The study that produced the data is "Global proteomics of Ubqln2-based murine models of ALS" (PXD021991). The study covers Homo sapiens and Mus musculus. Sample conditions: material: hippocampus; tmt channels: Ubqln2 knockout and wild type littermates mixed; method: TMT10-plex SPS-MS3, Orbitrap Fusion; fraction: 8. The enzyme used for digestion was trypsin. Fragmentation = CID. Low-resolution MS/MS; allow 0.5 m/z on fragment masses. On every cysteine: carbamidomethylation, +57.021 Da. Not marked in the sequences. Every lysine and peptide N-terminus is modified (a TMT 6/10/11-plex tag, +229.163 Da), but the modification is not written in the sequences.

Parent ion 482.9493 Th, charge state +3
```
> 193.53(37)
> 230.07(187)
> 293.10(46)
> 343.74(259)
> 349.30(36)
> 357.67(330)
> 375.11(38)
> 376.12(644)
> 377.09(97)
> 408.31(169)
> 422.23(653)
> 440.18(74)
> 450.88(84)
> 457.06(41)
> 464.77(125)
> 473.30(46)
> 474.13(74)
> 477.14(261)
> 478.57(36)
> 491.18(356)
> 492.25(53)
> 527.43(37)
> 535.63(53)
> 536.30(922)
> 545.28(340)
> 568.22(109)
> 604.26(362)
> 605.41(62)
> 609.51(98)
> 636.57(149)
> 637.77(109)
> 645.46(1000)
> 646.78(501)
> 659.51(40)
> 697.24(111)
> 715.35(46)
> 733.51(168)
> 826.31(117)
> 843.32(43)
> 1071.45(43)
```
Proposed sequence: RAQEELDK
Confidence in the match: 99%
Chemical formula: C56[13C]8H109N15[15N]2O20; Monoisotopic mass: 1445.8244 Da; Intensity explained: 59%; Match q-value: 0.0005; Protein match: Brain-enriched guanylate kinase-associated protein (Begain, Q68EF6); Species: Mus musculus; Residues the ladder does not order: none
Fragment ions:
```
> 193.53(37) b1++
> 230.07(187) n/a
> 293.10(46) b3++
> 343.74(259) n/a
> 349.30(36) n/a
> 357.67(330) b4++
> 375.11(38) n/a
> 376.12(644) y1+
> 377.09(97) y1+ iso1
> 408.31(169) n/a
> 422.23(653) b5++
> 440.18(74) b2-NH3+
> 450.88(84) n/a
> 457.06(41) b2+
> 464.77(125) n/a
> 473.30(46) y2-H2O+
> 474.13(74) y2-NH3+
> 477.14(261) prec-H2O+++
> 478.57(36) b6++
> 491.18(356) y2+
> 492.25(53) y2+ iso1
> 527.43(37) n/a
> 535.63(53) n/a
> 536.30(922) b7++
> 545.28(340) n/a
> 568.22(109) b3-NH3+
> 604.26(362) y3+
> 605.41(62) y3+ iso1
> 609.51(98) n/a
> 636.57(149) n/a
> 637.77(109) n/a
> 645.46(1000) n/a
> 646.78(501) n/a
> 659.51(40) n/a
> 697.24(111) b4-NH3+
> 715.35(46) y4-H2O+
> 733.51(168) y4+
> 826.31(117) b5-NH3+
> 843.32(43) b5+
> 1071.45(43) b7+
```